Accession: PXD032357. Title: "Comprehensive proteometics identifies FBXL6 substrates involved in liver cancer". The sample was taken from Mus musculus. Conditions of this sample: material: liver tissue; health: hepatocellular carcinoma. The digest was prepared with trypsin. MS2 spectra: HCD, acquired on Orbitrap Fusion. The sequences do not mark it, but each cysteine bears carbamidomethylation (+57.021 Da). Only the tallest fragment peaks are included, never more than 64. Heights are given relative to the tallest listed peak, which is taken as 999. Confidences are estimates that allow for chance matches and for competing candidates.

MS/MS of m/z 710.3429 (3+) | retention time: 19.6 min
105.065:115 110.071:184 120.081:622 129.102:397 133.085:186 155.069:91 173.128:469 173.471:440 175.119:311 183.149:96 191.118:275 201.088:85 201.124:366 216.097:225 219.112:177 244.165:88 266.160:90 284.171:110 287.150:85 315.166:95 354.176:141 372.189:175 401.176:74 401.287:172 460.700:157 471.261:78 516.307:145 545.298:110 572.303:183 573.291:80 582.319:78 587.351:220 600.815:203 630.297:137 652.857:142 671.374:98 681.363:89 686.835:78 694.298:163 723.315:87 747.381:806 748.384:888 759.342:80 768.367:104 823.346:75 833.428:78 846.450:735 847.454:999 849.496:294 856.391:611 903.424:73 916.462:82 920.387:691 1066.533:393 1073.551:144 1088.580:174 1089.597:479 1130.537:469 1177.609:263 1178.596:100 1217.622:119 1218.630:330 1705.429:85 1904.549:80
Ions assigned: y1 at 175.119 | b2 at 216.097 | b4 at 401.176 | y7(2+) at 460.700 | y5-CH4SO at 630.297 | y10(2+) at 686.835 | y5 at 694.298 | y6-CH4SO at 759.342 | y6 at 823.346 | y7-CH4SO at 856.391 | y7 at 920.387 | y9-CH4SO at 1066.533 | y9 at 1130.537
Best candidate: SQGQLNEK[+114.0429]PLPEGWEM[+15.9949]R
Confidence in the match: 0.90
Molecular formula: C90H141N27O31S
Bonds covered: 8 of 16
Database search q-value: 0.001
Protein match: E3 ubiquitin-protein ligase Itchy (Itch, Q8C863)
Measured neutral mass: 2128.007 Da